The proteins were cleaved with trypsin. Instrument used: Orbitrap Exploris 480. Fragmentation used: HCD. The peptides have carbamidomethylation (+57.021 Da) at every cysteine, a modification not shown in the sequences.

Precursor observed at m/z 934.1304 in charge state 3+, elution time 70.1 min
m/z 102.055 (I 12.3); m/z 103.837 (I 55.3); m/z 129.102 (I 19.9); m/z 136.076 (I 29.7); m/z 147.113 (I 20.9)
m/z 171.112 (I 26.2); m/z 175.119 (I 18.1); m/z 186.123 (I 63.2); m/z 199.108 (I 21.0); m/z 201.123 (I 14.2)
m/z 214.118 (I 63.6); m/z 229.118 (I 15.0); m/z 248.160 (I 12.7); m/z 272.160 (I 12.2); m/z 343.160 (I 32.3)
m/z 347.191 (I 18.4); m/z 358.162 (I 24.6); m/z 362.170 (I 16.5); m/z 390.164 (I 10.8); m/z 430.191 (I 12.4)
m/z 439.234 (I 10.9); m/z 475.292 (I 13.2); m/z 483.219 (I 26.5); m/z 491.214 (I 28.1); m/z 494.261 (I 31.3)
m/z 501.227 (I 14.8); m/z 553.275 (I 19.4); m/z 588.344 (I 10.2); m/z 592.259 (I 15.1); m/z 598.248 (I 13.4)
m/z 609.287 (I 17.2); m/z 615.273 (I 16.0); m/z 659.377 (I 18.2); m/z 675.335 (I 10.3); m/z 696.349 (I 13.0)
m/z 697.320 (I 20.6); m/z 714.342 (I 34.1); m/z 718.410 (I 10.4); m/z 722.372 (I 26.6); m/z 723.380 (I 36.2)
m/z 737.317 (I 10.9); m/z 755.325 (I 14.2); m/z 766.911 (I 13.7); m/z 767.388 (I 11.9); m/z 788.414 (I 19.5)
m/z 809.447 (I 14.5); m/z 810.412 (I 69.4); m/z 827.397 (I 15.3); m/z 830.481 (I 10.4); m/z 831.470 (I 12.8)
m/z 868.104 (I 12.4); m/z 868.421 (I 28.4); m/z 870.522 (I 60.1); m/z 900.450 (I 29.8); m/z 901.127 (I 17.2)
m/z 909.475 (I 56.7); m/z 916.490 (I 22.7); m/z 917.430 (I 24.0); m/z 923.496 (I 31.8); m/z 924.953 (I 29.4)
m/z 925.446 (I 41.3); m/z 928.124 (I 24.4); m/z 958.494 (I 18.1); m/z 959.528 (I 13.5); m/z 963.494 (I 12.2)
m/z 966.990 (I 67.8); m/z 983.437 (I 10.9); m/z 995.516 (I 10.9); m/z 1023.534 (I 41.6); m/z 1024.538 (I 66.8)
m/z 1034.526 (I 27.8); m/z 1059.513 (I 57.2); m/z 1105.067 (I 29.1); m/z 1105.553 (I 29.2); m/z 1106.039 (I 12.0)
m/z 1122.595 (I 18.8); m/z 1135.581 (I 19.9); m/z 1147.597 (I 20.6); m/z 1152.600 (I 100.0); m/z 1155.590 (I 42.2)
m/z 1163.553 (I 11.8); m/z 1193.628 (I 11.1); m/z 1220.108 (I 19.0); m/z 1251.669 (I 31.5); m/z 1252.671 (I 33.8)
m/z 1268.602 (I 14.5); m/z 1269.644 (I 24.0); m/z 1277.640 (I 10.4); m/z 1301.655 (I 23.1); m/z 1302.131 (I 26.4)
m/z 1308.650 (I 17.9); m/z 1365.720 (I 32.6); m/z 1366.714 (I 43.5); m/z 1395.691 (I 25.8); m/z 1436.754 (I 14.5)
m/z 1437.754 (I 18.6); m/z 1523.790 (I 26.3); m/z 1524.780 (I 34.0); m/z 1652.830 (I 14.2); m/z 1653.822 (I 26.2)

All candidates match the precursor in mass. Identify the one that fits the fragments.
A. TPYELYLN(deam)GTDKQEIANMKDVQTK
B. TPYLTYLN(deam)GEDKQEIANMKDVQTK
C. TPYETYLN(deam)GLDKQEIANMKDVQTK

Answer: C
Matches among the b and y ions: 17 for A, 15 for B and 25 for C.

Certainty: firm
Peak assignments:
m/z 102.055: E immonium
m/z 129.102: y(1)-H2O
m/z 136.076: Y immonium
m/z 147.113: y(1)
m/z 171.112: a(2)
m/z 199.108: b(2)
m/z 248.160: y(2)
m/z 343.160: int DVQ
m/z 362.170: b(3)
m/z 390.164: int PYE
m/z 475.292: y(4)
m/z 491.214: b(4)
m/z 501.227: int DKQE
m/z 592.259: b(5)
m/z 718.410: y(6)
m/z 737.317: b(6)-H2O
m/z 755.325: b(6)
m/z 766.911: y(13) 2+
m/z 827.397: b(14) 2+
m/z 868.421: b(7)
m/z 900.450: y(23) 3+
m/z 909.475: y(16) 2+
m/z 928.124: prec-H2O 3+
m/z 963.494: y(8)
m/z 966.990: y(17) 2+
m/z 983.437: b(8)
m/z 1023.534: y(18) 2+
m/z 1034.526: y(9)
m/z 1105.067: y(19) 2+
m/z 1106.039: b(19) 2+
m/z 1147.597: y(10)
m/z 1155.590: y(20) 2+
m/z 1163.553: b(20) 2+
m/z 1220.108: y(21) 2+
m/z 1268.602: b(22)-NH3 2+
m/z 1301.655: y(22) 2+